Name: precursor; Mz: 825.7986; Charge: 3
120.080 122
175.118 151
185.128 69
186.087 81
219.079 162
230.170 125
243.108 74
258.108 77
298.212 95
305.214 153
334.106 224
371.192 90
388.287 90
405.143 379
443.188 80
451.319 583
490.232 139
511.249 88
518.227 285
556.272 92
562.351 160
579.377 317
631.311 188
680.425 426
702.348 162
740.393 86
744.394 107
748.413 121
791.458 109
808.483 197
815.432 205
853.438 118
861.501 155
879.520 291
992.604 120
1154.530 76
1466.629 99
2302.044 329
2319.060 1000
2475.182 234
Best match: M(ox)ADAIILAIAGGQELLAQTQK(tmtpro) (confidence 99%)
Mods: oxidation on M1 and a TMTpro tag on K21
Elemental formula: C102[13C]7H188N26[15N]2O34S
Theoretical neutral mass: 2474.3739 Da
Mass error: +0.0 ppm
Explained intensity: 59%
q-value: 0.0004
Precursor neutral mass: 2474.374 Da
Annotation:
185.128	AI internal
186.087	GQ internal
219.079	b2
243.108	GGQ internal
258.108	QE internal
298.212	AII internal
305.214	tag ion
334.106	b3
371.192	QEL internal
405.143	b4
451.319	y1
490.232	a5
518.227	b5
562.351	y2-NH3
579.377	y2
631.311	b6
680.425	y3
744.394	b7
791.458	y4-NH3
808.483	y4
815.432	b8
879.520	y5
992.604	y6

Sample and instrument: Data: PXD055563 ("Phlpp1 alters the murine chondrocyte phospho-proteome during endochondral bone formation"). The sample was prepared from Mus musculus. Experimental condition: material: chondrocytes; extract: total protein (unenriched); fraction: 09. The protein sample was treated with trypsin for digestion. Instrument for these spectra: Orbitrap Fusion Lumos.